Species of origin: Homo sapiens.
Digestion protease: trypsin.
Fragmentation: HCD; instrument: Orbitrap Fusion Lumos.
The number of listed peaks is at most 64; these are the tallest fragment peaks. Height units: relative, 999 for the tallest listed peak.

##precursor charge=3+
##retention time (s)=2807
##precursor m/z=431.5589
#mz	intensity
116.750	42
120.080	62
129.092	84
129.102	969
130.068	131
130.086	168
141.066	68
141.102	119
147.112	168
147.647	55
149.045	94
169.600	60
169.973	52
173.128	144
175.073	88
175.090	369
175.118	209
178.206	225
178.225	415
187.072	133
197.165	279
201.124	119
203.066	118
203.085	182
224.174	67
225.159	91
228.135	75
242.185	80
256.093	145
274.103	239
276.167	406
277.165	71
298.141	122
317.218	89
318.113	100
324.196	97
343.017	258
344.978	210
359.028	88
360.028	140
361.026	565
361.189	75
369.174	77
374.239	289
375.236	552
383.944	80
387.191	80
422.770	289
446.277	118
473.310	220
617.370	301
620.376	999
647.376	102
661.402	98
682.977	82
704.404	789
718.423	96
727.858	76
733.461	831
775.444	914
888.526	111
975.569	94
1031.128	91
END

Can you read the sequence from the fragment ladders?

Charge 3+ and m/z 431.5589 put the neutral mass of the precursor at 1291.655 Da.

y series, C-terminal residue first, counted from water plus a proton (19.018):
y1 175.118: +156.100 = R
y2 276.167: +101.049 = T
y3 375.236: +99.069 = V
y 617.370: +242.134 = a gap consistent with E + L/I, or K + N
y 704.404: +87.034 = S
y 775.444: +71.040 = A
y 888.526: +113.082 = L/I
y 975.569: +87.043 = S
What is left from the last y ion to MH+: 317.09 = a stretch of undetermined residues

b ladder (N-terminus first), start = proton (1.007):
b2 203.085: +202.078 = a gap consistent with A + M, or D + S, or T + T
b3 318.113: +115.028 = D

From these steps alone: [202.078]DSLAS[242.134]VTR. Leu and Ile weigh the same, so both are written L.

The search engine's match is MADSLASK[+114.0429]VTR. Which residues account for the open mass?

202.078: MA, 202.078 by calculation
242.134: K[+114.0429], 242.138 by calculation
Its calculated mass is 1291.655 Da, and the precursor gives 1291.655.

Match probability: 99%
Matched peaks: 775.444 (y6), 704.404 (y5), 375.236 (y3), 276.167 (y2), 175.090 (a2), 617.370 (y4), 274.103 (internal ADS), 175.118 (y1), 203.085 (b2), 256.093 (internal ADS-H2O), 888.526 (y7), 318.113 (b3), 975.569 (y8), 387.191 (internal ADSL)